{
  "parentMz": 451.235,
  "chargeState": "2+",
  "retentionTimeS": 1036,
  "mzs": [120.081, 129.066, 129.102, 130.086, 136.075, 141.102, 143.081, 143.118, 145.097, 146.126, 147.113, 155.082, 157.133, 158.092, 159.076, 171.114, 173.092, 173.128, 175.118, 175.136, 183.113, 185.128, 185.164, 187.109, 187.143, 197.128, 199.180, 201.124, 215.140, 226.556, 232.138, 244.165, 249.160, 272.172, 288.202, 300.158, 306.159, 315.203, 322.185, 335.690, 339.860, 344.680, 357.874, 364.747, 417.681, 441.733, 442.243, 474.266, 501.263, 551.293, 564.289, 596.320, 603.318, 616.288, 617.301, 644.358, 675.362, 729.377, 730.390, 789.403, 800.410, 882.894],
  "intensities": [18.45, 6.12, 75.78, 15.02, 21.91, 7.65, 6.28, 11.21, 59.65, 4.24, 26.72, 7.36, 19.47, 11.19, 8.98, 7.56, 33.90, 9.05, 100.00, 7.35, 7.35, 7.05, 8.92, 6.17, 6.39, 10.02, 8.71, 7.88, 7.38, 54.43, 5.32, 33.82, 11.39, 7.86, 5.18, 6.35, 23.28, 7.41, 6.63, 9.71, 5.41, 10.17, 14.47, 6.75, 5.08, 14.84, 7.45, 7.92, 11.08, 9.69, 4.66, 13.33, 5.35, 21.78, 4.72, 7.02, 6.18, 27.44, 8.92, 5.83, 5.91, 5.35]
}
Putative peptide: TAIDGEAPK, uncertain, 40%; TALDGEAPK, uncertain, 40%; TALEENPK, outside chance, 15%
Peaks accounted for for the leading candidate: 129.102 -> y1-H2O; 145.097 -> a2; 173.092 -> b2; 244.165 -> y2; 729.377 -> y7; 147.113 -> y1; 616.288 -> y6; 130.086 -> y1-NH3; 501.263 -> y5; 315.203 -> y3; 155.082 -> b2-H2O; 800.410 -> y8

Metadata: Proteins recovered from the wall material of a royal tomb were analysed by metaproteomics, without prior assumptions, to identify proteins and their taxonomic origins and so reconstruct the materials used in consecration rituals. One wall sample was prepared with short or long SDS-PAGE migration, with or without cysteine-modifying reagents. Proteins were subjected to digestion with trypsin. Data were collected on Orbitrap Exploris 480.